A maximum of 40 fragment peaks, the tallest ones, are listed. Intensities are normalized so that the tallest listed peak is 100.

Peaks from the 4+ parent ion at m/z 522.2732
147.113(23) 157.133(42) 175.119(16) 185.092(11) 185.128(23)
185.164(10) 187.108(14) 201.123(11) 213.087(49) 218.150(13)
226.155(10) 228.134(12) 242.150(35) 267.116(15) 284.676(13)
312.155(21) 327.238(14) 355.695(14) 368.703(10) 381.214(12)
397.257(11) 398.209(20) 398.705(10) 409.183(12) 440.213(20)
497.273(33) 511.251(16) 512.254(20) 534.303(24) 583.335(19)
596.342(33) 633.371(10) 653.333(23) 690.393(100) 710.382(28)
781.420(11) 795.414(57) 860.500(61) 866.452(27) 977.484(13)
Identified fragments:
y1+	147.113
y3+	397.257
y4+	583.335
y6+	795.414
y6++	398.209
y7+	866.452
y11++	653.333
b5+	497.273
b6+	596.342
b7+	710.382
b7++	355.695
b8+	781.420
y8-NH3+	977.484
internal PDV	312.155
internal PDVQ	440.213
internal PDVQA	511.251
Interpretation: GPKVDVNAPDVQAPDWHLK
Est. probability: 99%
Elemental formula: C94H144N26O28 | Precursor error: -0.3 ppm | Protein match: Neuroblast differentiation-associated protein AHNAK (AHNAK, Q09666) | Location: 2491-2509 | Species: Homo sapiens | Neutral mass: 2085.064 Da

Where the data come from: Species listed for the study: Homo sapiens and Mus musculus. The protein sample was treated with trypsin for digestion. Spectra were acquired on Q Exactive.